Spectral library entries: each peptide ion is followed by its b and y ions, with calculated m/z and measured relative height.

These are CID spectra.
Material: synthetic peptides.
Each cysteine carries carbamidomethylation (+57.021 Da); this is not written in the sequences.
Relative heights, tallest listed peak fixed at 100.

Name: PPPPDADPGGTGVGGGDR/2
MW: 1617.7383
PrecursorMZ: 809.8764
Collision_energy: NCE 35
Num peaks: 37
292.1656 1 b3
347.1674 1 y3
388.1883 1 y9 2+
389.2183 1 b4
404.1888 1 y4
461.2103 1 y5
465.2254 1 y11 2+
504.2453 11 b5
522.7389 1 y12 2+
558.2574 1 y13 2+
560.2787 1 y6
575.2824 1 b6
615.7709 1 y14 2+
617.3002 1 y7
664.2973 4 y15 2+
690.3093 52 b7
712.8237 100 y16 2+
718.3478 1 y8
761.3500 37 y17 2+
775.3693 1 y9
832.3907 1 y10
844.3835 1 b9
901.4050 1 b10
929.4435 97 y11
1002.4527 1 b11
1044.4705 2 y12
1059.4741 1 b12
1115.5076 13 y13
1158.5426 1 b13
1215.5641 1 b14
1230.5345 1 y14
1272.5854 1 b15
1327.5873 3 y15
1329.6069 1 b16
1424.6400 10 y16
1444.6339 3 b17
1521.6929 1 y17

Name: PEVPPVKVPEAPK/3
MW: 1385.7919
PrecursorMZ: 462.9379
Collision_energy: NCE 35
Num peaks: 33
147.1128 2 y1
227.1026 36 b2
244.1656 11 y2
271.1526 11 y5 2+
315.2027 20 y3
320.6869 12 y6 2+
326.1711 28 b3
374.2236 4 b7 2+
384.7343 11 y7 2+
423.2238 11 b4
423.7578 36 b8 2+
434.2686 1 y8 2+
444.2453 3 y4
472.2842 1 b9 2+
482.7949 7 y9 2+
520.2766 4 b5
531.3213 54 y10 2+
536.8055 14 b10 2+
541.2980 100 y5
572.3240 13 b11 2+
580.8555 72 y11 2+
619.3450 48 b6
640.3665 34 y6
645.3768 33 y12 2+
747.4399 17 b7
768.4614 11 y7
846.5084 4 b8
867.5298 1 y8
943.5612 1 b9
964.5826 4 y9
1061.6354 1 y10
1072.6038 1 b10
1143.6409 1 b11

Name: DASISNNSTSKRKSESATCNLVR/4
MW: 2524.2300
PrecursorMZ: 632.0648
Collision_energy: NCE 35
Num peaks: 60
175.1190 1 y1
187.0713 8 b2
194.1394 1 y3 2+
251.1608 1 y4 2+
274.1034 22 b3
274.1874 22 y2
331.1761 4 y5 2+
381.7000 9 y6 2+
387.1874 9 b4
387.2714 9 y3
417.2185 1 y7 2+
421.2092 2 b12 3+
422.2153 2 y11 3+
460.7346 2 y8 2+
463.9075 2 b13 3+
474.2195 4 b5
474.2490 4 y12 3+
501.3144 23 y4
525.2559 5 y9 2+
535.9324 6 b15 3+
553.2596 8 b11 2+
564.9431 21 b16 3+
588.2624 20 b6
608.6512 10 y16 3+
631.3102 1 b12 2+
646.6656 15 y17 3+
661.3450 23 y5
684.6799 48 y18 3+
695.3577 3 b13 2+
702.3053 11 b7
710.8699 5 y12 2+
738.8737 4 b14 2+
762.3927 22 y6
774.9174 100 y13 2+
784.3801 11 b22 3+
789.3373 19 b8
803.3950 8 b15 2+
818.4334 9 y14 2+
833.4298 22 y7
846.9110 28 b16 2+
868.9572 3 y15 2+
882.4296 20 b17 2+
912.4733 2 y16 2+
920.4619 5 y8
932.9534 4 b18 2+
969.4947 1 y17 2+
977.4171 1 b10
1012.9688 1 b19 2+
1026.5162 1 y18 2+
1049.5044 1 y9
1069.9902 2 b20 2+
1070.0322 2 y19 2+
1105.5120 1 b11
1126.5322 1 b21 2+
1126.5742 1 y20 2+
1136.5365 1 y10
1205.6088 1 y22 2+
1261.6132 1 b12
1264.6315 1 y11
1763.8518 1 b17

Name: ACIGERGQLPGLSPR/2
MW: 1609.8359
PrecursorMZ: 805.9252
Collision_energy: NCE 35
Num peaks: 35
232.0750 2 b2
272.1717 8 y2
345.1591 2 b3
359.2037 9 y3
370.2267 1 y7 2+
402.1806 2 b4
434.2560 2 y8 2+
472.2878 4 y4
493.2478 1 b9 2+
529.3093 7 y5
531.2231 5 b5
540.8173 67 y10 2+
570.2849 5 b11 2+
605.3386 2 y11 2+
626.3621 100 y6
633.8493 8 y12 2+
670.3430 4 b13 2+
687.3243 22 b6
690.3913 26 y13 2+
739.4461 27 y7
744.3458 9 b7
770.4067 7 y14 2+
867.5047 9 y8
872.4043 17 b8
924.5261 65 y9
985.4884 66 b9
1080.6272 2 y10
1082.5411 3 b10
1139.5626 9 b11
1209.6698 1 y11
1252.6467 24 b12
1266.6913 1 y12
1339.6787 30 b13
1379.7754 1 y13
1436.7314 5 b14

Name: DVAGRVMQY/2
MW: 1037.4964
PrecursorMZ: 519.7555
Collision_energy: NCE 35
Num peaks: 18
182.0812 36 y1
215.1026 32 b2
286.1397 12 b3
310.1397 37 y2
343.1612 2 b4
365.1892 1 b7 2+
412.7078 69 y7 2+
429.2185 90 b8 2+
441.1802 15 y3
462.2420 2 y8 2+
499.2623 11 b5
540.2487 5 y4
598.3307 24 b6
696.3497 3 y5
729.3712 72 b7
753.3712 34 y6
824.4083 100 y7
857.4298 94 b8

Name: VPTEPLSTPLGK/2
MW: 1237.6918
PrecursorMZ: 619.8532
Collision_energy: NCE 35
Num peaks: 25
197.1284 2 b2
204.1343 1 y2
298.1761 2 b3
317.2183 1 y3
358.2211 1 y7 2+
406.7475 19 y8 2+
414.2711 7 y4
427.2187 20 b4
471.2687 1 y9 2+
515.3188 4 y5
521.7926 1 y10 2+
524.2715 1 b5
570.3190 100 y11 2+
602.3508 8 y6
637.3555 2 b6
715.4349 4 y7
724.3876 1 b7
812.4876 88 y8
825.4352 3 b8
922.4880 1 b9
941.5302 11 y9
1035.5721 2 b10
1042.5779 23 y10
1092.5935 1 b11
1139.6306 2 y11